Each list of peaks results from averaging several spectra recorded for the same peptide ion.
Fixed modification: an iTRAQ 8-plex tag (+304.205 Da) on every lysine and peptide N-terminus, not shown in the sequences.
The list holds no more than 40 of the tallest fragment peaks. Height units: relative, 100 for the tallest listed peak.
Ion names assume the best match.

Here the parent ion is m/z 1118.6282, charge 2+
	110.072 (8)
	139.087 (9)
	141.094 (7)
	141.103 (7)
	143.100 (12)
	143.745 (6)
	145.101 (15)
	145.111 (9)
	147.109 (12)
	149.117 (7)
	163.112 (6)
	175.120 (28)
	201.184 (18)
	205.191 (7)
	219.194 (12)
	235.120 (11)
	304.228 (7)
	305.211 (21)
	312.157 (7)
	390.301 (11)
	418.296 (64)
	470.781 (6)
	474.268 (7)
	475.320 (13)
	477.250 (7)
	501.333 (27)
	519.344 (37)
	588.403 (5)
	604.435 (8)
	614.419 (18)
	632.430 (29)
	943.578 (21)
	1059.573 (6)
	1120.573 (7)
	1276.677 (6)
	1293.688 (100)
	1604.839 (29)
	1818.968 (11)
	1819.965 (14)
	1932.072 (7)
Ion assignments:
ion	m/z
y1	175.120
y4	474.268
y9	1059.573
y11	1293.688
y14	1604.839
y16	1818.968
b1	418.296
b2	519.344
b3	632.430
b6	943.578
b2-H2O	501.333
b3-H2O	614.419
a1	390.301
a3	604.435
int. PH	235.120
int. PVD	312.157
int. PHLE	477.250
immonium H	110.072
whole tag	305.211
y16 iso1	1819.965
Interpretation: ITLPVDPHLEITEIADR
Assignment confidence: 90%
Lower-ranked matches: n/a
Modified residues: only the fixed ones
Formula: C93[13C]7H166N25[15N]O31
Intensity explained: 72%
From protein: 3-octaprenyl-4-hydroxybenzoate carboxy-lyase (ubiD, P0AAB4)
Protein's organism: Escherichia coli

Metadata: Taxon: Escherichia coli. Note that fragmentation was by HCD.